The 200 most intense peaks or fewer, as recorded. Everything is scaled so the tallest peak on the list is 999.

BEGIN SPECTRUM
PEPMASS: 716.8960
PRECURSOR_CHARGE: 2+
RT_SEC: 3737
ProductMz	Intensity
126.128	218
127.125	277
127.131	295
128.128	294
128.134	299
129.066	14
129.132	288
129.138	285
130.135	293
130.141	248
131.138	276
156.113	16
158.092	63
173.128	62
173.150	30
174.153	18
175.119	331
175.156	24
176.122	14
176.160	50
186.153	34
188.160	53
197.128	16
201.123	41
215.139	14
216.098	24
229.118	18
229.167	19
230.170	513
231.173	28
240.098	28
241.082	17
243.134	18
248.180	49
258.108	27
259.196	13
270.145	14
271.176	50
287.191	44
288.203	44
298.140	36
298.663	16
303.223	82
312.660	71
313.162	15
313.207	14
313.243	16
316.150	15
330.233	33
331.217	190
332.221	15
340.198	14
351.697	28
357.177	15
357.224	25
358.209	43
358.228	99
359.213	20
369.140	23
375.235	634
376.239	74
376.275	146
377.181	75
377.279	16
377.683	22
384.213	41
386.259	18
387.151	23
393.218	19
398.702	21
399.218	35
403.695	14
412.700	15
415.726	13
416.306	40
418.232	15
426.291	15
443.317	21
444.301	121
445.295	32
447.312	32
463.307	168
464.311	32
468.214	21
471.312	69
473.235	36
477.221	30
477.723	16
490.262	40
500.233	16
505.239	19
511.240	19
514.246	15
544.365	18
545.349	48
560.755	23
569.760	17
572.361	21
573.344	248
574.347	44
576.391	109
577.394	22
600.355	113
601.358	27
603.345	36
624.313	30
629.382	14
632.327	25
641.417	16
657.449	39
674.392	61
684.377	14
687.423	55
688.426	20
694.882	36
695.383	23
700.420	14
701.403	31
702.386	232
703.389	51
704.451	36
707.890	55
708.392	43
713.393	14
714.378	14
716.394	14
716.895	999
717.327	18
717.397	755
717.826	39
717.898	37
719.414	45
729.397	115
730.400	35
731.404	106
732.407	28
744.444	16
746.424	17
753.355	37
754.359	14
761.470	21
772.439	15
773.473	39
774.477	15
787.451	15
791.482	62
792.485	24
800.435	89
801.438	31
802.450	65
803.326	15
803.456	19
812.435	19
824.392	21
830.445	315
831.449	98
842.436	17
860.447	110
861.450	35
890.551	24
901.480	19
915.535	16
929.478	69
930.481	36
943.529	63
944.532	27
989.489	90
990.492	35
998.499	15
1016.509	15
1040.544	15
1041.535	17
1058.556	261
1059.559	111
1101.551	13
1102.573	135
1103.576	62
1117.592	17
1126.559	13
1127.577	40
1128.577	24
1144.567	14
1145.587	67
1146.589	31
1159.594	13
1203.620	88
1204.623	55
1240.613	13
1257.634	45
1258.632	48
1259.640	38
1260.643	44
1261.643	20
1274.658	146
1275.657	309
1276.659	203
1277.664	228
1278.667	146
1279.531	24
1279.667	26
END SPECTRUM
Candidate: [TMT6plex]-TLEEQIDSLR
P(correct): 0.99
Other contenders: none
Elemental formula: C58[13C]4H106N15[15N]O22
Theoretical neutral mass: 1431.7772 Da
Precursor error: +0.2 ppm
Backbone bonds with an ion: 9 of 9
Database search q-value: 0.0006
Protein match: Kinesin heavy chain (Khc, P17210)
Location: 683-692
What each peak is: reporter at 126.128; reporter at 127.125; reporter at 127.131; reporter at 128.128; reporter at 128.134; reporter at 129.132; reporter at 129.138; reporter at 130.135; reporter at 130.141; reporter at 131.138; y(1)-NH3 at 158.092; int SL-CO at 173.128; y(1) at 175.119; y(1) isotope at 176.122; int SL at 201.123; int LE-CO at 215.139; int ID at 229.118; whole tag at 230.170; whole tag isotope at 231.173; int EQ-H2O at 240.098; int LE at 243.134; int EQ at 258.108; y(2)-NH3 at 271.176; y(2) at 288.203; int IDS-H2O at 298.140; a(1) at 303.223; int IDS at 316.150; b(1) at 331.217; b(1) isotope at 332.221; int QID at 357.177; y(3)-H2O at 357.224; y(3)-NH3 at 358.209; y(3)-NH3 isotope at 359.213; int EEQ-H2O at 369.140; y(3) at 375.235; y(3) isotope at 376.239; int EEQ at 387.151; a(2) at 416.306; b(2)-H2O at 426.291; b(2) at 444.301; y(4)-NH3 at 473.235; y(4) at 490.262; int LEEQ at 500.233; a(3) at 545.349; b(3) at 573.344; b(3) isotope at 574.347; y(5) at 603.345; a(4) at 674.392; b(4)-H2O at 684.377; b(4) at 702.386; b(4) isotope at 703.389; p-H2O++ at 707.890; p-H2O++ isotope at 708.392; y(6)-H2O at 713.393; y(6)-NH3 at 714.378; p++ at 716.895; p++ isotope at 717.397; p++ 2nd isotope at 717.898; y(6) at 731.404; y(6) isotope at 732.407; a(5) at 802.450; a(5) isotope at 803.456; b(5)-H2O at 812.435; b(5) at 830.445; b(5) isotope at 831.449; y(7)-H2O at 842.436; y(7) at 860.447; y(7) isotope at 861.450; a(6) at 915.535; b(6) at 943.529; b(6) isotope at 944.532; y(8) at 989.489; y(8) isotope at 990.492; b(7)-H2O at 1040.544; b(7)-NH3 at 1041.535; b(7) at 1058.556; b(7) isotope at 1059.559; y(9) at 1102.573; y(9) isotope at 1103.576; a(8) at 1117.592; b(8)-H2O at 1127.577; b(8)-H2O isotope at 1128.577; b(8) at 1145.587; b(8) isotope at 1146.589

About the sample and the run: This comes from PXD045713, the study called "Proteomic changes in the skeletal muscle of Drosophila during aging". The sample is from Drosophila melanogaster. Sample details: run type: fraction series; strain: w1118; material: thorax (skeletal muscle), male; mixed conditions: age 1 week and 8 weeks; fraction: 7. Proteolysis was carried out with trypsin. How were the spectra acquired? On Orbitrap Fusion, using HCD.